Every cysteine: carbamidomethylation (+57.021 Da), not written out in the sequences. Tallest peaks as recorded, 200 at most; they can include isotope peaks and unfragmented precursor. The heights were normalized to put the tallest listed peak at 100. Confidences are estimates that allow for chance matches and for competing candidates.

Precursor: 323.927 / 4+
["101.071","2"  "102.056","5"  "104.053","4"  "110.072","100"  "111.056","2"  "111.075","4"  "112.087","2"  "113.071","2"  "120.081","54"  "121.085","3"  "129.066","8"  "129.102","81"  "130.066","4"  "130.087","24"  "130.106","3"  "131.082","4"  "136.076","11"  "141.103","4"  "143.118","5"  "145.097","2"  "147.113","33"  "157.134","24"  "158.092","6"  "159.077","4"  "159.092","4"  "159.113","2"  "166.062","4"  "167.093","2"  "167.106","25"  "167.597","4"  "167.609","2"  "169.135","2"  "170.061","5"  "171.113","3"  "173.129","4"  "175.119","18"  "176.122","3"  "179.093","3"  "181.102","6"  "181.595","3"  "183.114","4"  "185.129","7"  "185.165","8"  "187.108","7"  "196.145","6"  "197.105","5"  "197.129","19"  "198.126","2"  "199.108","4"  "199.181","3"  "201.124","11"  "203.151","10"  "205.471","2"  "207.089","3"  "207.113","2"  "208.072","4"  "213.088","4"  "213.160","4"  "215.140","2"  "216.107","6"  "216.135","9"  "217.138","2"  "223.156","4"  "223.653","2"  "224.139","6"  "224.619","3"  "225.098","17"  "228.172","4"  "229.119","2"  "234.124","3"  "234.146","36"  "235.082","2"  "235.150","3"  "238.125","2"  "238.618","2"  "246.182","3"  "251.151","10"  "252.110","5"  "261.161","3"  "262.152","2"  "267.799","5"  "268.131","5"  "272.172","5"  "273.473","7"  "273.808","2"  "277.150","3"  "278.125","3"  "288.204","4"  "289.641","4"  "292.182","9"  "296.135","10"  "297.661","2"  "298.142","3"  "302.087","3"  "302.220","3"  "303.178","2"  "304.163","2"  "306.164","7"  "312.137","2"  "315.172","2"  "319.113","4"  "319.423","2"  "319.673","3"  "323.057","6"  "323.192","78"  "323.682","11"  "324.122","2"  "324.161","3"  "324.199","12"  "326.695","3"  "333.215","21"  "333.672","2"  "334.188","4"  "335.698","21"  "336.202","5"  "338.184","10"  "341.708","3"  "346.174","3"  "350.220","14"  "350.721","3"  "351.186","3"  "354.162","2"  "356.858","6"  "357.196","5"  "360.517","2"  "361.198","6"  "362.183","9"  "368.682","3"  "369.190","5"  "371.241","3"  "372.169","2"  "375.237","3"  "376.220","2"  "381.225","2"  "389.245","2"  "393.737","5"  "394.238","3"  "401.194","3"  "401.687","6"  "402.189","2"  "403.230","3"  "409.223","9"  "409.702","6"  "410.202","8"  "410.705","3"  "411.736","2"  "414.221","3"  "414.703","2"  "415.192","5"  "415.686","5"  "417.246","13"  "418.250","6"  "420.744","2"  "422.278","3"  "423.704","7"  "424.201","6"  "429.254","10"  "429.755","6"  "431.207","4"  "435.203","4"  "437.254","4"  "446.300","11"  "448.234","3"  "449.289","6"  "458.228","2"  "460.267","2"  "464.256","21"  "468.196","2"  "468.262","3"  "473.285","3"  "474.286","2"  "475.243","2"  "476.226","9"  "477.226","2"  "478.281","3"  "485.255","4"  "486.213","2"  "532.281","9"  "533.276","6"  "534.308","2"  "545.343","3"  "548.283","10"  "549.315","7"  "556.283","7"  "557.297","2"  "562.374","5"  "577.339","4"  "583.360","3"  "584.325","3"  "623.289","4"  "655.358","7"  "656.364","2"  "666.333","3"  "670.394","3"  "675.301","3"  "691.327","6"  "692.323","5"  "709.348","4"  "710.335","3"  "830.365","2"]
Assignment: [Gln->pyro-Glu]-QIHNFSHLVSK (prob. 99%)
Theoretical neutral mass: 1291.6673 Da | Matched intensity: 40% | Bonds covered: 9 of 10 | Protein match: Large subunit GTPase 1 homolog (LSG1, Q9H089) | Observed mass: 1291.679 Da | Residues whose order the peaks leave open: Q1-I2
Peak assignments: 147.11 (y1); 234.15 (y2); 333.22 (y3); 446.30 (y4); 223.65 (y4²⁺); 583.36 (y5); 292.18 (y5²⁺); 670.39 (y6); 335.70 (y6²⁺); 356.86 (y9³⁺); 362.18 (b3); 181.60 (b3²⁺); 476.23 (b4); 238.62 (b4²⁺); 623.29 (b5); 129.10 (y1-H2O); 130.09 (y1-NH3); 216.14 (y2-H2O); 215.14 (y4-NH3²⁺); 326.70 (y6-H2O²⁺); 207.11 (b2-H2O); 830.37 (b7-NH3); 415.19 (b7-H2O²⁺); 415.69 (b7-NH3²⁺); 197.13 (a2); 334.19 (a3); 448.23 (a4); 319.42 (parent-H2O⁴⁺); 338.18 (int. SHL); 350.22 (int. HLV); 372.17 (int. FSH); 437.25 (int. SHLV); 485.26 (int. FSHL); 486.21 (int. HNFS); 101.07 (immonium Q); 110.07 (immonium H); 120.08 (immonium F); 111.08 (immonium H isotope); 121.09 (immonium F isotope); 130.11 (y1-H2O isotope); 217.14 (y2-H2O isotope); 235.15 (y2 isotope); 319.67 (parent-H2O⁴⁺ isotope); 336.20 (y6²⁺ isotope); 357.20 (y9³⁺ isotope); 477.23 (b4 isotope)

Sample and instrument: Sample source (organism): Homo sapiens. Sample details: material: cells; extract: anti-Flag immunoprecipitation. The digestion used trypsin. Acquired on Q Exactive HF with HCD.